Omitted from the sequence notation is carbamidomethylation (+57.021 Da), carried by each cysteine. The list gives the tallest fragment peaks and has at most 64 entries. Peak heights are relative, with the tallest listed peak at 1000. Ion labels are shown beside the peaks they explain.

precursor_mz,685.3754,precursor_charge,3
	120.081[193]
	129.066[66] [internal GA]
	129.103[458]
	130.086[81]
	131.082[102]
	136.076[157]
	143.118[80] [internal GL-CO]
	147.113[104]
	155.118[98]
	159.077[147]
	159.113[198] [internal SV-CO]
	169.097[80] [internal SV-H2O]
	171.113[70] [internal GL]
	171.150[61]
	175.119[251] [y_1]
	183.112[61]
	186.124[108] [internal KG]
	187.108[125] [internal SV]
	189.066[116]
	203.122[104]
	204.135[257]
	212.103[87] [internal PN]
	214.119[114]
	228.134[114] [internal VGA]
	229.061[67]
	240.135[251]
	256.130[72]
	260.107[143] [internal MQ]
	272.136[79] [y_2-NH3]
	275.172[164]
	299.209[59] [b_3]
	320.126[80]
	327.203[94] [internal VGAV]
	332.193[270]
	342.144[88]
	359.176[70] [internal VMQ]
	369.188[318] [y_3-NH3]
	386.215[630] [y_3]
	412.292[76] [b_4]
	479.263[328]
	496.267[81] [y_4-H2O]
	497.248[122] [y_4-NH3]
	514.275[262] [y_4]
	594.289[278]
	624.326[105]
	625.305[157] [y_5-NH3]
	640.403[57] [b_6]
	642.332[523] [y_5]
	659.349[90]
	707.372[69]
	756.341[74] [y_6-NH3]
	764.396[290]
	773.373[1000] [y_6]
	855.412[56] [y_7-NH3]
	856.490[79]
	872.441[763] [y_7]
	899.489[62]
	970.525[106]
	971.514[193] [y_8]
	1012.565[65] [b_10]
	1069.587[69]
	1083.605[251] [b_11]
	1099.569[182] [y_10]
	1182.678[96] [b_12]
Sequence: IKGLLDESVGAVVMQQPNR - very high, 98%
Molecular formula: C88H152N26O28S | Explained intensity: 59% | Backbone bonds with an ion: 12 of 18 | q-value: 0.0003 | Species: Treponema denticola

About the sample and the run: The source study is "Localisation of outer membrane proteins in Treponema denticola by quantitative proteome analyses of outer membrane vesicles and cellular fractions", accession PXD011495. The biological material was derived from Treponema denticola ATCC 35405. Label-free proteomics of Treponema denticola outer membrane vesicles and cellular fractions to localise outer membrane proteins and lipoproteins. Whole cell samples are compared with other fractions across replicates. Conditions of this sample: strain: ATCC 35405. Digestion of the proteins employed trypsin. Fragmentation was carried out by HCD, with Q Exactive as the instrument.